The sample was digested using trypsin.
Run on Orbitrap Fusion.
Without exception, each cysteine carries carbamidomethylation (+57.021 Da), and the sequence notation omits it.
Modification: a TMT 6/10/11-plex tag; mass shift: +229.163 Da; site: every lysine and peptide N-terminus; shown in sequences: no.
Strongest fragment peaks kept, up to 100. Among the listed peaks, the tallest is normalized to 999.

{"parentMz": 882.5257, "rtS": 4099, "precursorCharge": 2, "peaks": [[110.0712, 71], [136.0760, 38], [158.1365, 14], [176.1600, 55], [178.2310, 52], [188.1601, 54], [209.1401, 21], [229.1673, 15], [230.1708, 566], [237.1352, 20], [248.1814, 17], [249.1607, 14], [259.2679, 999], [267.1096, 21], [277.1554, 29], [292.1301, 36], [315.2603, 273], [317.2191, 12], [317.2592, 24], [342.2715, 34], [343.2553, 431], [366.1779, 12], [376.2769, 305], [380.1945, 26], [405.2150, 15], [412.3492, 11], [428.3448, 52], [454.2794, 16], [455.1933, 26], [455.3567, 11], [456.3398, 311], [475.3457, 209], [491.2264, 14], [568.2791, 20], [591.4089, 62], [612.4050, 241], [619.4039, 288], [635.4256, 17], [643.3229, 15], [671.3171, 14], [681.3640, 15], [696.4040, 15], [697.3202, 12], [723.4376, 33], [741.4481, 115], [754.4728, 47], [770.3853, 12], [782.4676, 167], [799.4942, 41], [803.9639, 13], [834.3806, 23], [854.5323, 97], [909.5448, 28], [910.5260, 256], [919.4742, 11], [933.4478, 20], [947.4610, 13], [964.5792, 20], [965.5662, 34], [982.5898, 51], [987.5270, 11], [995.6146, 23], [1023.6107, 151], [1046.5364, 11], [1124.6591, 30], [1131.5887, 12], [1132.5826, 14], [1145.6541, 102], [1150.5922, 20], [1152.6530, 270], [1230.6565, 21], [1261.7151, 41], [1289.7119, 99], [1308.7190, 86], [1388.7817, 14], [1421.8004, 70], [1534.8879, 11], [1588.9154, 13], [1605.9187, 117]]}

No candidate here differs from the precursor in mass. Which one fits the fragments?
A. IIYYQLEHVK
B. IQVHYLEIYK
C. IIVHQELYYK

A - IIYYQLEHVK.

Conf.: firm, 99%
Fragment ions:
mz,ion
110.0712,Imm-H
136.0760,Imm-Y
209.1401,HV-CO internal
230.1708,tag ion
237.1352,HV internal
249.1607,IY-CO internal
267.1096,EH internal
277.1554,IY internal
292.1301,YQ internal
315.2603,a1
343.2553,b1
366.1779,EHV internal
376.2769,y1
380.1945,LEH internal
405.2150,YQL internal
428.3448,a2
455.1933,YYQ internal
456.3398,b2
475.3457,y2
568.2791,IYYQ internal
591.4089,a3
612.4050,y3
619.4039,b3
723.4376,y4-H2O
741.4481,y4
754.4728,a4
782.4676,b4
854.5323,y5
910.5260,b5
964.5792,y6-H2O
965.5662,y6-NH3
982.5898,y6
995.6146,a6
1023.6107,b6
1124.6591,a7
1145.6541,y7
1152.6530,b7
1261.7151,a8
1289.7119,b8
1308.7190,y8
1388.7817,b9
1421.8004,y9